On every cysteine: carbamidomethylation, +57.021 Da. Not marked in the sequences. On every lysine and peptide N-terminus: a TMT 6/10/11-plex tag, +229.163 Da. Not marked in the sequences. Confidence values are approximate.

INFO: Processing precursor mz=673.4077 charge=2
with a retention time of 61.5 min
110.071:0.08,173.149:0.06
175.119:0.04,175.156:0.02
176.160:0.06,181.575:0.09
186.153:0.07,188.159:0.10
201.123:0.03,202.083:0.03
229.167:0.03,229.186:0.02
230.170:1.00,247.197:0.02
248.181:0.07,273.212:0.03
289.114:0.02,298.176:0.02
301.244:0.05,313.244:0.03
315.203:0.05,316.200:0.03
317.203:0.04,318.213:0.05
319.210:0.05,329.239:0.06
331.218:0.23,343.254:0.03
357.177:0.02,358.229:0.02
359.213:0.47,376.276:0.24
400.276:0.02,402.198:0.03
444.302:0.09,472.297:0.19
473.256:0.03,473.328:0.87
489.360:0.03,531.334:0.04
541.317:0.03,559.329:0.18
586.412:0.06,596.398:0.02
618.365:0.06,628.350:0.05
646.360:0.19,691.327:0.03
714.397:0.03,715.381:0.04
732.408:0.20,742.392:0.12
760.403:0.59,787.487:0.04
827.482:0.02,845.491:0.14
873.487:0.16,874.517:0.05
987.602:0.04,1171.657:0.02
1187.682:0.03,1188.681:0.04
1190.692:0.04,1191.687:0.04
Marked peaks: 376.276 y1 +K | 473.328 y2 +P | 586.412 y3 +I | 787.487 y5 +SN | 874.517 y6 +S | 987.602 y7 +L | 359.213 b1 +E | 472.297 b2 +L | 559.329 b3 +S | 646.360 b4 +S | 760.403 b5 +N | 873.487 b6 +I | 541.317 b3-H2O | 628.350 b4-H2O | 742.392 b5-H2O | 331.218 a1 | 444.302 a2 | 531.334 a3 | 618.365 a4 | 732.408 a5 | 845.491 a6 | 201.123 internal LS | 202.083 internal SN | 289.114 internal SSN | 402.198 internal LSSN | 230.170 whole tag
What it could be: {"ELSSNIPK": "90%", "EISSNLPK": "5%"}
Chemical formula: C54[13C]8H106N12[15N]2O18 | Calculated mass: 1344.8019 Da | Mass error: -0.8 ppm | Explained intensity: 77%

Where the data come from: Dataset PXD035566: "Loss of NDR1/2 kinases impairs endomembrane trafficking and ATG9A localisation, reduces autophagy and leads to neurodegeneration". The biological source of the sample is Mus musculus. Sample conditions: strain: C57BL/6J background; material: hippocampus; time: postnatal day 20; extract: total proteome (phospho-enrichment flow-through), high-pH reversed-phase fraction; tmt mix: 5 control and 5 Ndr1/2 double knockout hippocampi; fraction: high-pH fraction 4. Proteolytic enzyme: trypsin. Instrument: Orbitrap Eclipse (fragmentation by HCD).